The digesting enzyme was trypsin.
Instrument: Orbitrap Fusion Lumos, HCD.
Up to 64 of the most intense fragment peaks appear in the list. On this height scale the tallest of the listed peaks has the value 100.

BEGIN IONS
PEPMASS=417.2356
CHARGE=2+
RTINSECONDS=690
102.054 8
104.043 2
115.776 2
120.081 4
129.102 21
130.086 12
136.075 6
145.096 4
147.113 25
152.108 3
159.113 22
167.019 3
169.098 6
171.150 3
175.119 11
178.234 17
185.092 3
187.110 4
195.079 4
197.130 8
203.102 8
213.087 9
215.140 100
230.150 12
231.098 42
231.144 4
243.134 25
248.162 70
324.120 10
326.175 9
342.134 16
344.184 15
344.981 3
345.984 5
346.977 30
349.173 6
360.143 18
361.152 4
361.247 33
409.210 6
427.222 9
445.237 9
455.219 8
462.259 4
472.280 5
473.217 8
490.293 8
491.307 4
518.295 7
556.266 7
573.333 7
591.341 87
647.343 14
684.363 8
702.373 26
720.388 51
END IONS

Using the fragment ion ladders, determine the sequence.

Precursor record: m/z 417.2356 | charge 2+ | neutral mass 832.457 Da.

Starting from water plus a proton (19.018), the y series reads from the C-terminus:
y1 147.113: +128.095 = K
y2 248.162: +101.049 = T
y3 361.247: +113.085 = L/I
y4 490.293: +129.046 = E
y5 591.341: +101.048 = T
y6 720.388: +129.047 = E
Intact peptide (MH+) less the final y ion: 113.08 = L/I

b series read N-terminus first; origin at a proton (1.007):
b2 243.134: +242.127 = a gap (could be E + L/I, or K + N, in either order)
b3 344.184: +101.050 = T
b4 473.217: +129.033 = E
End of the b ladder to MH+ - H2O: 342.24 = an unresolved gap

Match: LETEITK, calculated mass 832.454 Da. The steps do not tell L from I, so the letters chosen there are not shown by the ladders.

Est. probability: 0.99
Matched peaks:
147.113: y1
248.162: y2
361.247: y3
490.293: y4
591.341: y5
720.388: y6
243.134: b2
344.184: b3
473.217: b4
129.102: y1-H2O
130.086: y1-NH3
230.150: y2-H2O
472.280: y4-H2O
573.333: y5-H2O
702.373: y6-H2O
326.175: b3-H2O
455.219: b4-H2O
215.140: a2
203.102: int ET-CO
213.087: int ET-H2O
231.098: int ET
342.134: int ETE-H2O
360.143: int ETE
102.054: E immonium